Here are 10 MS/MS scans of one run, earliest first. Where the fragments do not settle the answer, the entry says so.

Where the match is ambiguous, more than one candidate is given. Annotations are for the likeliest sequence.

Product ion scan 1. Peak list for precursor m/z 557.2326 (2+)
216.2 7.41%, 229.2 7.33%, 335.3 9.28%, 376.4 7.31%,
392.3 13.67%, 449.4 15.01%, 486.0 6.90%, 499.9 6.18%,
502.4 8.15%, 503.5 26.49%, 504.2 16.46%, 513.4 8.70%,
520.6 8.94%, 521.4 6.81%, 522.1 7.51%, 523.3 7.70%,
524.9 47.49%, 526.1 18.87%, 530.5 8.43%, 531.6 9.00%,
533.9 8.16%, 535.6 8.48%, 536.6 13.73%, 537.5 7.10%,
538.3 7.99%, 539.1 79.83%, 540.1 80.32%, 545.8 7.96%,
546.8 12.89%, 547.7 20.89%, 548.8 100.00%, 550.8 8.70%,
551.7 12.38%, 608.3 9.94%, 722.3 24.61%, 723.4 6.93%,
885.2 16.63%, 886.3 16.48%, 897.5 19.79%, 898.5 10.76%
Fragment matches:
b2	229.2
y2	335.3
b3	392.3
y4	608.3
y5	722.3
y5 13C	723.4
y6	885.2
Possible identities:
1. NNYNC(+57.02)IC(+57.02)R (very high, 99%)
Precursor error: +1.3 ppm; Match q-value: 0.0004; From protein: Neurogenic locus notch homolog protein 2 (Notch2, O35516); Observed mass: 1112.451 Da

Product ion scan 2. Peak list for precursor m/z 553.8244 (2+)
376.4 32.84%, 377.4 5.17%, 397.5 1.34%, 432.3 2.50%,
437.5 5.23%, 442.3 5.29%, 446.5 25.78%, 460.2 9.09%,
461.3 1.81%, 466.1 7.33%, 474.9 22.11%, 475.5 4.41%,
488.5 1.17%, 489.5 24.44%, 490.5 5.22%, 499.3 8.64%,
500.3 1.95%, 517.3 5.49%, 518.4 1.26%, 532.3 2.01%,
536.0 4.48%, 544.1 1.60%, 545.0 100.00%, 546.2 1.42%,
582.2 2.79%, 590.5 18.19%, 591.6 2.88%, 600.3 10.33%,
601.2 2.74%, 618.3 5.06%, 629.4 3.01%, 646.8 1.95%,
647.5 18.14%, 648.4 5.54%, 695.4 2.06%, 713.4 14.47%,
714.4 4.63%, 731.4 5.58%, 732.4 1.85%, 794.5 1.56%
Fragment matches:
y1	376.4
y1 13C	377.4
a4	432.3
b4-H2O	442.3
y6++	446.5
b4	460.2
b4 13C	461.3
y2	489.5
y2 13C	490.5
prec-H2O++	545.0
b6-H2O	600.3
b6	618.3
y4-H2O	629.4
y4	647.5
y4 13C	648.4
b7-H2O	713.4
b7	731.4
b7 13C	732.4
Possible identities:
1. SQPFSALK(+229.16) (very high, 98%)
Precursor error: +0.7 ppm; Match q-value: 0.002; From protein: Carboxypeptidase M (Cpm, Q80V42); Observed mass: 1105.634 Da

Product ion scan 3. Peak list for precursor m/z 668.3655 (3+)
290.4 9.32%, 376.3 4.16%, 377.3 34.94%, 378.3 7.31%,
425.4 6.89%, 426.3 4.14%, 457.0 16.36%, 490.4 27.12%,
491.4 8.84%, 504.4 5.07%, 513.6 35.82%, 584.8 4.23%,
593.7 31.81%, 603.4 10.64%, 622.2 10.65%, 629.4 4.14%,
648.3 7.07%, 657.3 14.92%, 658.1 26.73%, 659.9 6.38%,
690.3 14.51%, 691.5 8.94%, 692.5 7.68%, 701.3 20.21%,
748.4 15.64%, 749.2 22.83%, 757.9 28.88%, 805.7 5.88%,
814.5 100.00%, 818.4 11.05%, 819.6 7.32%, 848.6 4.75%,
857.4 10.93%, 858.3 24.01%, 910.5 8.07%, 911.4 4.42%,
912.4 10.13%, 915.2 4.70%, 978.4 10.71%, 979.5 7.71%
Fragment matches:
y2	290.4
y3	377.3
y3 13C	378.3
b6++	457.0
y4	490.4
y4 13C	491.4
b7++	513.6
b8++	593.7
y5	603.4
b9++	622.2
b10-H2O++	648.3
b10++	657.3
y6	690.3
b11++	701.3
b12-H2O++	748.4
b12++	757.9
y8	818.4
y8 13C	819.6
b14-H2O++	848.6
b14++	857.4
b6	912.4
b15++	915.2
y9	978.4
y9 13C	979.5
Possible identities:
1. K(+229.16)SPQELLC(+57.02)GASLISDR (moderate, 80%)
2. (+229.16)-KSPQELLC(+57.02)GASLISDR (very low, 15%)
The site of the modification is ambiguous.
Observed mass: 2002.075 Da

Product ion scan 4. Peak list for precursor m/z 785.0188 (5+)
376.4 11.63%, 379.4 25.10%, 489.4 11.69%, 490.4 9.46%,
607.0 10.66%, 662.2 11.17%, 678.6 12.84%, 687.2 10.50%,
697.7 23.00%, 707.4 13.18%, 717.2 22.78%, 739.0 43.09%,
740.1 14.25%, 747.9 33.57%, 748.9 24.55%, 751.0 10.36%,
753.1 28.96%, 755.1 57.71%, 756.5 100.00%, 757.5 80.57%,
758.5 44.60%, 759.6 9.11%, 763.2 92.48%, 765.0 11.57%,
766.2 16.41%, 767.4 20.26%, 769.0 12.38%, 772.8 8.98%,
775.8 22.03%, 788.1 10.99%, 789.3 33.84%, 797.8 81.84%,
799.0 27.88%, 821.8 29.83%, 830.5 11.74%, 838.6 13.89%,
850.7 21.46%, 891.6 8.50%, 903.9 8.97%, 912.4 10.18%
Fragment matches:
b4	489.4
b11++	607.0
b12++	687.2
y17+++	755.1
y10++	756.5
y18+++	788.1
b15++	830.5
y20+++	850.7
Possible identities:
1. LYLVRPEQAAAC(+57.02)STVLDPNVLVTC(+57.02)NK(+229.16)PHQEIR (moderate, 80%)
Observed mass: 3920.058 Da

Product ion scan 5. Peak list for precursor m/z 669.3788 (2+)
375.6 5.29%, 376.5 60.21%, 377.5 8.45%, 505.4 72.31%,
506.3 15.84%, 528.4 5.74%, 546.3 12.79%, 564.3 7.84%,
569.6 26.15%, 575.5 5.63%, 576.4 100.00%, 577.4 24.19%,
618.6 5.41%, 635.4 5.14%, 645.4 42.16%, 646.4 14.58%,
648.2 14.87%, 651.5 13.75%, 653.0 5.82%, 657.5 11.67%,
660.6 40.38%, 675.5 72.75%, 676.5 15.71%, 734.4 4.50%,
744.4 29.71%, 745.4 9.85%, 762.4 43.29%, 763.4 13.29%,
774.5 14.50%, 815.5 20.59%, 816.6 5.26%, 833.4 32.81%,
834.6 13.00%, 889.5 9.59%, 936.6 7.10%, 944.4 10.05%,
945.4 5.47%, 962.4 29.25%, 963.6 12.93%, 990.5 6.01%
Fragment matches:
y1	376.5
y1 13C	377.5
y2	505.4
y2 13C	506.3
b5-H2O	546.3
b5	564.3
y8++	569.6
y3	576.4
y3 13C	577.4
a6	635.4
b6-H2O	645.4
b6-H2O 13C	646.4
y4-H2O	657.5
prec-H2O++	660.6
y4	675.5
y4 13C	676.5
a7	734.4
b7-H2O	744.4
b7-H2O 13C	745.4
b7	762.4
b7 13C	763.4
y5	774.5
b8-H2O	815.5
b8-H2O 13C	816.6
b8	833.4
b8 13C	834.6
y6	889.5
b9-H2O	944.4
b9-H2O 13C	945.4
b9	962.4
b9 13C	963.6
y7	990.5
Possible identities:
1. SLFTDVVAEK(+229.16) (very high, 99%)
Precursor error: -0.8 ppm; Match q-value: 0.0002; From protein: Alpha-2-macroglobulin (A2M, Q7SIH1); Observed mass: 1336.743 Da

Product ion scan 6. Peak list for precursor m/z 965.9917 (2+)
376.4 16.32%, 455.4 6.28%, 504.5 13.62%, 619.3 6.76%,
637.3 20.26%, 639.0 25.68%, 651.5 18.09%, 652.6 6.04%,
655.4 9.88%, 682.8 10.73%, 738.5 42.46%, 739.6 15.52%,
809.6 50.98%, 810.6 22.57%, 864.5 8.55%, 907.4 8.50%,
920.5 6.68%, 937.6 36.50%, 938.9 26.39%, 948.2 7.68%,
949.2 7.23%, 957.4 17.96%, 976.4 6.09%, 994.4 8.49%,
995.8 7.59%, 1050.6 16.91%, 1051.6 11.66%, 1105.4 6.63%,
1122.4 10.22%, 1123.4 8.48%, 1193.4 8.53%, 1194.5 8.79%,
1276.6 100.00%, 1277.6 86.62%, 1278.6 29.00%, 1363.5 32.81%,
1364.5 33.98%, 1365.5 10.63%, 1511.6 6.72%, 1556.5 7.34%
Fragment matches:
y1	376.4
y2	504.5
b6-H2O	637.3
y9++	639.0
y3	651.5
y3 13C	652.6
b6	655.4
y10++	682.8
y4	738.5
y4 13C	739.6
y5	809.6
y5 13C	810.6
y6-NH3	920.5
y6	937.6
prec-H2O++	957.4
b9	994.4
y7	1050.6
y7 13C	1051.6
y9	1276.6
y9 13C	1277.6
Possible identities:
1. FGSEFSPELQASFQK(+229.16) (very high, 99%)
Precursor error: +0.7 ppm; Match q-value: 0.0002; From protein: Hemoglobin fetal subunit beta (P02081); Observed mass: 1929.969 Da

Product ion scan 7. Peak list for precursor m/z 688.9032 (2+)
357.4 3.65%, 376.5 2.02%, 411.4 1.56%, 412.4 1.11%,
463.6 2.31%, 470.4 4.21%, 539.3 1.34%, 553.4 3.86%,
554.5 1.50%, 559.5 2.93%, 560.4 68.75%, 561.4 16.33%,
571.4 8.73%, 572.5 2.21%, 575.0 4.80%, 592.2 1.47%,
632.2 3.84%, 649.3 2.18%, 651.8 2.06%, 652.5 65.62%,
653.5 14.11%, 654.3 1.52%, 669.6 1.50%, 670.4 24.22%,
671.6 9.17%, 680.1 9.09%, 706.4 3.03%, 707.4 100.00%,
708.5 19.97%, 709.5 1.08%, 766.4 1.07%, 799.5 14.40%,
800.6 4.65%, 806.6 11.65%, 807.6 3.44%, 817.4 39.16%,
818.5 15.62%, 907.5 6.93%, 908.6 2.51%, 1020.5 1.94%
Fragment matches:
b3	357.4
y2	463.6
b4	470.4
b5-H2O	553.4
b5-H2O 13C	554.5
y3	560.4
y3 13C	561.4
b5	571.4
b5 13C	572.5
y8++	575.0
b6-H2O	652.5
b6-H2O 13C	653.5
b6	670.4
b6 13C	671.6
prec-H2O++	680.1
y4	707.4
y4 13C	708.5
b7-H2O	799.5
b7-H2O 13C	800.6
y5	806.6
y5 13C	807.6
b7	817.4
b7 13C	818.5
y6	907.5
y6 13C	908.6
Possible identities:
1. DIQLTVFPSK(+229.16) (very high, 99%)
Precursor error: +0.3 ppm; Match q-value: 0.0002; From protein: Vascular cell adhesion protein 1 (Vcam1, P29533); Observed mass: 1375.792 Da

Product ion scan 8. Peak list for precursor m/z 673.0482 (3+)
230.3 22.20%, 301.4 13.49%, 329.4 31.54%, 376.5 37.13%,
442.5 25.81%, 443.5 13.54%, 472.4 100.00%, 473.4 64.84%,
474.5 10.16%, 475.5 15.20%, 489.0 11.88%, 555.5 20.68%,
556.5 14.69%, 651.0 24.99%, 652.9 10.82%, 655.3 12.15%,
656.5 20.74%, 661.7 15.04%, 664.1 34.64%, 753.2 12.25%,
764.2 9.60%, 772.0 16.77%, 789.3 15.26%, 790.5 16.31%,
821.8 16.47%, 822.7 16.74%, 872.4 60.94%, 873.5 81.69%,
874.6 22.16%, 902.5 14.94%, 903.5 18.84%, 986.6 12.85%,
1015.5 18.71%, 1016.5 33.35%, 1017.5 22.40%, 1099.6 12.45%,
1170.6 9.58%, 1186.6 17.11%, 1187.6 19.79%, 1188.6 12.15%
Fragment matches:
y1	376.5
b4	442.5
y2	475.5
y6++	489.0
y9++	652.9
y11++	753.2
b14++	772.0
b15++	821.8
Possible identities:
1. IINTASIQSLIC(+57.02)NNVK(+229.16) (moderate, 65%)
Observed mass: 2016.123 Da

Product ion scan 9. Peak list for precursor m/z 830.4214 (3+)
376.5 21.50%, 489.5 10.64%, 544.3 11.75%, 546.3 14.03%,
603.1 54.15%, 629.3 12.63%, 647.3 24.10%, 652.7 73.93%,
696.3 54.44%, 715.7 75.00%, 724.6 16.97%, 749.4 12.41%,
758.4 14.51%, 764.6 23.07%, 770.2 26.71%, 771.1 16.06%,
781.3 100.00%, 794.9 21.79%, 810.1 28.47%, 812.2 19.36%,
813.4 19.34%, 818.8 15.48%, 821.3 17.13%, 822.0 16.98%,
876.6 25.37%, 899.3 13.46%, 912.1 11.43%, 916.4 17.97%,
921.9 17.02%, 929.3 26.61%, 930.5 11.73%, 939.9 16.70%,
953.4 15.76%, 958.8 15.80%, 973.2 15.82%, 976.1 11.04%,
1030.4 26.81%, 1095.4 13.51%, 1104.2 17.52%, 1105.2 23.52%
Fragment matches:
b10++	603.1
b11++	652.7
b12++	696.3
b13-H2O++	715.7
b13++	724.6
b14++	781.3
y8	929.3
y8 13C	930.5
b20++	1104.2
Possible identities:
1. (+229.16)-EVTSDSGSIVVSGLTPGVEYTY (low, 60%)
Observed mass: 2488.242 Da

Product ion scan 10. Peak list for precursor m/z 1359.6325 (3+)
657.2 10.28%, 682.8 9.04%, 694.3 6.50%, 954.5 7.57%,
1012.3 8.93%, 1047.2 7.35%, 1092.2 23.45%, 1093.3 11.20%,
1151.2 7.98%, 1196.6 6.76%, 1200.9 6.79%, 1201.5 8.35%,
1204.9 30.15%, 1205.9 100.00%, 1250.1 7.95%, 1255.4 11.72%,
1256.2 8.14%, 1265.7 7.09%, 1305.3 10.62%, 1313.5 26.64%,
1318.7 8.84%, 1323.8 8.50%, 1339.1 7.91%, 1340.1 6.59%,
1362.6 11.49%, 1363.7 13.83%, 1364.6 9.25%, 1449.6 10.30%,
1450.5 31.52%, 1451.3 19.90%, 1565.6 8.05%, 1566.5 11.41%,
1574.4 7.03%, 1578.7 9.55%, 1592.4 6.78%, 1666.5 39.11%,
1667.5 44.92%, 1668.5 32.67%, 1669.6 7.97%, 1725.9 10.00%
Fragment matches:
y6	694.3
y18++	1012.3
y19++	1092.2
y21++	1204.9
y22++	1255.4
y11	1265.7
b20++ or y23++	1313.5
y12	1362.6
y13	1449.6
b10	1450.5
b10 13C	1451.3
b11	1565.6
y14	1578.7
b12	1666.5
b12 13C	1667.5
y15 or b28-H2O++	1725.9
Possible identities:
1. (+229.16)-SWVEETC(+57.02)ESIDTPEC(+57.02)PAEFESPPTLLFSLDGFR via the M+2 peak (high, 90%)
From protein: Ectonucleotide pyrophosphatase/phosphodiesterase family member 1 (Enpp1, P06802); Observed mass: 4075.876 Da (M+2 peak)

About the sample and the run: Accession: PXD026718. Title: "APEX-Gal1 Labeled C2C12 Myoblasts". Material from Mus musculus was analysed. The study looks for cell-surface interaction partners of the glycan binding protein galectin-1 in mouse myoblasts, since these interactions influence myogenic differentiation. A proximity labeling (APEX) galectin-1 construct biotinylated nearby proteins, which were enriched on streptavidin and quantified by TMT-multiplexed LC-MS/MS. Lysate methanol-precipitated, dissolved in urea, reduced with TCEP, alkylated with iodoacetamide, biotinylated proteins enriched on streptavidin beads, trypsin digested, TMT labeled and pooled; EASY PepMap RSLC C18 nanoLC on Orbitrap Fusion Tribrid. Digest: trypsin. Recorded with CID fragmentation (instrument: Orbitrap Fusion). Fragments were measured at unit resolution, so match them within 0.5 m/z.